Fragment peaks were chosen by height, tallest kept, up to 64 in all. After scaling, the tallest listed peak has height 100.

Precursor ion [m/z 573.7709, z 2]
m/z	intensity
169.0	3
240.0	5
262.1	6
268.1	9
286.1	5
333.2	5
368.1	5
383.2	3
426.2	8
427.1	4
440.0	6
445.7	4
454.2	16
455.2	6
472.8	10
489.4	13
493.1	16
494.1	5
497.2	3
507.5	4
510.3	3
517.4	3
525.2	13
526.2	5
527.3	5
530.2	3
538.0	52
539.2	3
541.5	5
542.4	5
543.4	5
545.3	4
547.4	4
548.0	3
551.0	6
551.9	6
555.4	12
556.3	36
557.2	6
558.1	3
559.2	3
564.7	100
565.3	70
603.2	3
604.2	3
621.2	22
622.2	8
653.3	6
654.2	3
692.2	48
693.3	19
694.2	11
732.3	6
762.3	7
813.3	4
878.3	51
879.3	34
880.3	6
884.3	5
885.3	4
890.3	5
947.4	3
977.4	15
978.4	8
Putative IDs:
  APVWAQC(+57.02)ASR selected as M+1	moderate, 75%
  APVWAQ(+0.98)C(+57.02)ASR	very low, 10%
  something else	very low, 15%
A deamidated peptide is hard to tell from a heavier isotope of the unmodified one.
Fragment assignments (best match): 564.7 precursor-H2O++ | 538.0 y9++ | 878.3 y7 | 692.2 y6 | 879.3 y7 isotope | 621.2 y5 | 693.3 y6 isotope | 493.1 y4 | 454.2 b4 | 977.4 y8 | 489.4 y8++ | 525.2 b5 | 268.1 b3 | 978.4 y8 isotope | 622.2 y5 isotope | 426.2 a4 | 653.3 b6 | 455.2 b4 isotope | 262.1 y2 | 884.3 b8 | 333.2 y3 | 526.2 b5 isotope | 240.0 a3 | 494.1 y4 isotope | 885.3 b8 isotope | 813.3 b7 | 497.2 a5 | 169.0 b2 | 604.2 y5-NH3 | 603.2 y5-H2O | 654.2 b6 isotope

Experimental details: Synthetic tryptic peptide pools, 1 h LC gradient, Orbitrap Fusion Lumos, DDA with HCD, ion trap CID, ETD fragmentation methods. Experimental condition: run type: standard; material: synthetic tryptic peptide pool. Fragmented by CID. Fragment m/z values are accurate only to about 0.5. These are synthetic peptides, not a digest.